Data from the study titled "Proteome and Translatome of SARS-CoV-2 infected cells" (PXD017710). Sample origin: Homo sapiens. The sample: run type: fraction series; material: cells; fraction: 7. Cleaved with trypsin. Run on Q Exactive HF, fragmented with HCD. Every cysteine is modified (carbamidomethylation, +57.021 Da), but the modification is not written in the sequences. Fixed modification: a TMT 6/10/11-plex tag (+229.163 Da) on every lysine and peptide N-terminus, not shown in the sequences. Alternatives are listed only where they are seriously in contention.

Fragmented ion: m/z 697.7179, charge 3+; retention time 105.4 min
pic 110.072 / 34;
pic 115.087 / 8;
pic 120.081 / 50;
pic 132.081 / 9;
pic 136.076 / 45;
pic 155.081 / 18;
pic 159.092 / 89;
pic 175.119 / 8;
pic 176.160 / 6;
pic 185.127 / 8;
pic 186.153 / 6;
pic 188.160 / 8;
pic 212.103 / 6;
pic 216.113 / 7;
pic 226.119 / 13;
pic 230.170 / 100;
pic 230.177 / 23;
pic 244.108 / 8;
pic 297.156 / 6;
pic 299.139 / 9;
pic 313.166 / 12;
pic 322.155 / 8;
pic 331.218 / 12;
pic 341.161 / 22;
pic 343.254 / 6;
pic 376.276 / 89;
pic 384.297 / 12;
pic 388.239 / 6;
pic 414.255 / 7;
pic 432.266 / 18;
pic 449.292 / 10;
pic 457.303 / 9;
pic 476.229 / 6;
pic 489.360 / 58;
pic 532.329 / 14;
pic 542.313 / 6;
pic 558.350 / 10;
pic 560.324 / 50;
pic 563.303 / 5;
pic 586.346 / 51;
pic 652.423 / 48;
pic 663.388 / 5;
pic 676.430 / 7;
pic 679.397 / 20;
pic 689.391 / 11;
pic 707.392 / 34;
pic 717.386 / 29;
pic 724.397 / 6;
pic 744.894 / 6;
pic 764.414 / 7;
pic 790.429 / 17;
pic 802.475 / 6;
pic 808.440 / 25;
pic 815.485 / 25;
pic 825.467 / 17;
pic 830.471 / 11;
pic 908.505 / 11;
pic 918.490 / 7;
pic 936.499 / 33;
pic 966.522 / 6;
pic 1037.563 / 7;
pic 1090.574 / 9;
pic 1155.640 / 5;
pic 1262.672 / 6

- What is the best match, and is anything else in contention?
  TTQFTQPGWYYLK
Posterior probability: 0.99
Next best: none in contention

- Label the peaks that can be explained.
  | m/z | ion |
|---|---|
| 230.170 | cleaved tag |
| 376.276 | y1 |
| 159.092 | W immonium |
| 489.360 | y2 |
| 560.324 | b3 |
| 120.081 | F immonium |
| 652.423 | y3 |
| 136.076 | Y immonium |
| 707.392 | b4 |
| 936.499 | b6 |
| 815.485 | y4 |
| 808.440 | b5 |
| 341.161 | int(PGW) |
| 679.397 | a4 |
| 155.081 | int(PG) |
| 432.266 | b2 |
| 790.429 | b5-H2O |
| 532.329 | a3 |
| 226.119 | int(QP) |
| 331.218 | b1 |
| 908.505 | a6 |
| 1090.574 | b8 |
| 244.108 | int(GW) |
| 918.490 | b6-H2O |
| 414.255 | b2-H2O |
| 216.113 | int(GW-CO) |
| 542.313 | b3-H2O |
| 1155.640 | y7 |

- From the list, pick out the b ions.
  b1, b2, b3, b4, b5, b6 and b8.